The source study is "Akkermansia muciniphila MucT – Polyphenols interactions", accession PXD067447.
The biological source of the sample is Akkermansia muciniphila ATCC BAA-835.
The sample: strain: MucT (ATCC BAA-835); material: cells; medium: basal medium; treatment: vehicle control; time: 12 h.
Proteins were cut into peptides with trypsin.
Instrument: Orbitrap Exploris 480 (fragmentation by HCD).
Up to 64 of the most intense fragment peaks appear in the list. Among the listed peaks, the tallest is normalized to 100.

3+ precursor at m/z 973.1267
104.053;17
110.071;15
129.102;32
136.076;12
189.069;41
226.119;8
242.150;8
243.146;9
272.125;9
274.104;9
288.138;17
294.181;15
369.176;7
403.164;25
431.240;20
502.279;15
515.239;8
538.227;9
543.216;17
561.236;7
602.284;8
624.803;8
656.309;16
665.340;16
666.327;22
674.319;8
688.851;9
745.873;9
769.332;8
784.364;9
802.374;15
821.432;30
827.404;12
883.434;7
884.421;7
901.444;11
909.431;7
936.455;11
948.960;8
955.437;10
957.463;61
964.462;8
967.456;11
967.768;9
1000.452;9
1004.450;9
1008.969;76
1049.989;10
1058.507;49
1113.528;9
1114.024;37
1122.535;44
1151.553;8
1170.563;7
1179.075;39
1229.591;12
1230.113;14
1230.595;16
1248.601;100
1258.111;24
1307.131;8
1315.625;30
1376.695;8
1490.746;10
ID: MGVDGTLQVCPYYNKPSQDGVYAHFK (99%)
Error: +0.3 ppm | Share of listed intensity explained: 90% | Source protein: 4-hydroxy-tetrahydrodipicolinate synthase (dapA, B2UMF2) | Location: 95-120 | Precursor neutral mass: 2916.358 Da
Marked peaks: 294.181 (y2) | 431.240 (y3) | 502.279 (y4) | 665.340 (y5) | 821.432 (y7) | 936.455 (y8) | 1151.553 (y10) | 1248.601 (y11) | 624.803 (y11^2) | 1376.695 (y12) | 688.851 (y12^2) | 1490.746 (y13) | 745.873 (y13^2) | 827.404 (y14^2) | 957.463 (y16^2) | 1008.969 (y17^2) | 1058.507 (y18^2) | 1122.535 (y19^2) | 1179.075 (y20^2) | 1229.591 (y21^2) | 1258.111 (y22^2) | 1315.625 (y23^2) | 189.069 (b2) | 288.138 (b3) | 403.164 (b4) | 561.236 (b6) | 674.319 (b7) | 802.374 (b8) | 901.444 (b9) | 1004.450 (b10) | 129.102 (y1-18) | 1230.595 (y11-18) | 948.960 (y16-17^2) | 1000.452 (y17-17^2) | 1049.989 (y18-17^2) | 1113.528 (y19-18^2) | 1114.024 (y19-17^2) | 1170.563 (y20-17^2) | 656.309 (b7-18) | 784.364 (b8-18) | 883.434 (b9-18) | 884.421 (b9-17) | 967.456 (prec-17^3) | 242.150 (int LQ) | 243.146 (int NK) | 272.125 (int GVD) | 274.104 (int DGT) | 538.227 (int PYYN) | 666.327 (int PYYNK) | 104.053 (immonium M) | 110.071 (immonium H) | 136.076 (immonium Y)